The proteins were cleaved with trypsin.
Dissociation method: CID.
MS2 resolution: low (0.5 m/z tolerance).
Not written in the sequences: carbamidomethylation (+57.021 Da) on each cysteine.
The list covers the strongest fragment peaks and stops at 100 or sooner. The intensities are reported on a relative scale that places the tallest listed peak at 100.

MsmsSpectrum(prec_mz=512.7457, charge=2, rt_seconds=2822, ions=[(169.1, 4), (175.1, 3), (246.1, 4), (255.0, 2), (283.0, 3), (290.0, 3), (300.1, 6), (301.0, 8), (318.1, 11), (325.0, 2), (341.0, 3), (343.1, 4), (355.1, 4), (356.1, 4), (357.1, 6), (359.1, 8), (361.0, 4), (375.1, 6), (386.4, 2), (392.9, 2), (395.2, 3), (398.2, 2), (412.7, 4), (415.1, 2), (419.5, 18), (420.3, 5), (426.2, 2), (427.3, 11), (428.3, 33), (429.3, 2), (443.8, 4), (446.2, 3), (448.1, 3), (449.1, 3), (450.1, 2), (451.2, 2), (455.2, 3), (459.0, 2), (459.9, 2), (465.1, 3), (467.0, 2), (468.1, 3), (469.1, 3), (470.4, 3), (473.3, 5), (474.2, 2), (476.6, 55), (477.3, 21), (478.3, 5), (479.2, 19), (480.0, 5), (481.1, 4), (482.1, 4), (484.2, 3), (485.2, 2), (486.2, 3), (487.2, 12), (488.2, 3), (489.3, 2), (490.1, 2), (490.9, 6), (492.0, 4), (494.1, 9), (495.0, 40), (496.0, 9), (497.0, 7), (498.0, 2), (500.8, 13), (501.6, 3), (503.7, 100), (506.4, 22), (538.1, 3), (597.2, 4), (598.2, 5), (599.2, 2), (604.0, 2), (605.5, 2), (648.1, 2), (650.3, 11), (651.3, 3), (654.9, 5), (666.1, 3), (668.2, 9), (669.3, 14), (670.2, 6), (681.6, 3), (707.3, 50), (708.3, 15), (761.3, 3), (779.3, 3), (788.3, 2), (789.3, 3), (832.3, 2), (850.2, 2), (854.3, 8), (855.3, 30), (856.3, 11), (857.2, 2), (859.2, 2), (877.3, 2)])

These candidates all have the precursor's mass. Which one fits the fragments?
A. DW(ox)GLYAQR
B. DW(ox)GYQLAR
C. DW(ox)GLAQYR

B

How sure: very likely, 90%
Fragment ions: 175.1 -> y1; 246.1 -> y2; 290.0 -> a2; 300.1 -> b2-H2O; 301.0 -> b2-NH3; 318.1 -> b2; 357.1 -> b3-H2O; 359.1 -> y3; 375.1 -> b3; 487.2 -> y4; 488.2 -> y4 M+1; 503.7 -> p-H2O++; 538.1 -> b4; 650.3 -> y5; 651.3 -> y5 M+1; 666.1 -> b5; 707.3 -> y6; 708.3 -> y6 M+1; 761.3 -> b6-H2O; 779.3 -> b6; 832.3 -> b7-H2O; 850.2 -> b7